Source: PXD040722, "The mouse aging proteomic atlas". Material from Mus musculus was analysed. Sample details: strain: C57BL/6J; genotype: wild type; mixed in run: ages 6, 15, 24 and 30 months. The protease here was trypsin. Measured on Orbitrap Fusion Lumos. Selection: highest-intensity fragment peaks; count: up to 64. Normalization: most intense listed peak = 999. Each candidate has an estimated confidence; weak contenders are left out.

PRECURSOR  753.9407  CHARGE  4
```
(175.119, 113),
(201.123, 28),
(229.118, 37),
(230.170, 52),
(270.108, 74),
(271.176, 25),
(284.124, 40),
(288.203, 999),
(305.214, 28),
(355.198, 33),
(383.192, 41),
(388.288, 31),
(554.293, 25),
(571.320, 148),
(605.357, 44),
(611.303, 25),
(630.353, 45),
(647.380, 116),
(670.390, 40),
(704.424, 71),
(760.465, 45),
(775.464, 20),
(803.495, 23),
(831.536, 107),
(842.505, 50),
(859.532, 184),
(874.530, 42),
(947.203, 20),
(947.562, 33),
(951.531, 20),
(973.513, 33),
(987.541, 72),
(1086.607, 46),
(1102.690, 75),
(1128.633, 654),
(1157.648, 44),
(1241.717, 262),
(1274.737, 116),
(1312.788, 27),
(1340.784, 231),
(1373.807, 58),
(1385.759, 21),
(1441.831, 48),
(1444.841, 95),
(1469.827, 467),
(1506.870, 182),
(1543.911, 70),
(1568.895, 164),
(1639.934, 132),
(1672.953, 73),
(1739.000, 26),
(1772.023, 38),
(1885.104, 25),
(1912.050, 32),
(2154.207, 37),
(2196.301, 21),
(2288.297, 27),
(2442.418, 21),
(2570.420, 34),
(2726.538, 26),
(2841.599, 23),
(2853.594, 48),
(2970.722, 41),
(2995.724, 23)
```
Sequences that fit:
- (+304.21)-ARDIVPGDIVEVAVGDK(+304.21)VPADIR [0.50]
- (+304.21)-ARDIVPGDIVEVAVGDK(+304.21)VPADLR [0.50]
These differ only by I and L, which have the same mass.
Marked peaks (first sequence):
```
(175.119, 113) y1,
(201.123, 28) int DI-CO,
(229.118, 37) int DI,
(230.170, 52) unassigned,
(270.108, 74) int PGD,
(271.176, 25) y2-NH3,
(284.124, 40) int PAD,
(288.203, 999) y2,
(305.214, 28) whole tag,
(355.198, 33) unassigned,
(383.192, 41) int PGDI,
(388.288, 31) unassigned,
(554.293, 25) y5-NH3,
(571.320, 148) y5,
(605.357, 44) int GDK(+304.21),
(611.303, 25) int PGDIVE,
(630.353, 45) b3-NH3,
(647.380, 116) b3,
(670.390, 40) y6,
(704.424, 71) int VGDK(+304.21),
(760.465, 45) b4,
(775.464, 20) unassigned,
(803.495, 23) unassigned,
(831.536, 107) a5,
(842.505, 50) b5-NH3,
(859.532, 184) b5,
(874.530, 42) unassigned,
(947.203, 20) unassigned,
(947.562, 33) unassigned,
(951.531, 20) unassigned,
(973.513, 33) unassigned,
(987.541, 72) unassigned,
(1086.607, 46) unassigned,
(1102.690, 75) y7,
(1128.633, 654) b8,
(1157.648, 44) unassigned,
(1241.717, 262) b9,
(1274.737, 116) y9,
(1312.788, 27) a10,
(1340.784, 231) b10,
(1373.807, 58) y10,
(1385.759, 21) unassigned,
(1441.831, 48) a11,
(1444.841, 95) y11,
(1469.827, 467) b11,
(1506.870, 182) p^2,
(1543.911, 70) y12,
(1568.895, 164) b12,
(1639.934, 132) b13,
(1672.953, 73) y13,
(1739.000, 26) b14,
(1772.023, 38) y14,
(1885.104, 25) y15,
(1912.050, 32) unassigned,
(2154.207, 37) y18,
(2196.301, 21) unassigned,
(2288.297, 27) unassigned,
(2442.418, 21) b18,
(2570.420, 34) unassigned,
(2726.538, 26) unassigned,
(2841.599, 23) unassigned,
(2853.594, 48) unassigned,
(2970.722, 41) unassigned,
(2995.724, 23) unassigned
```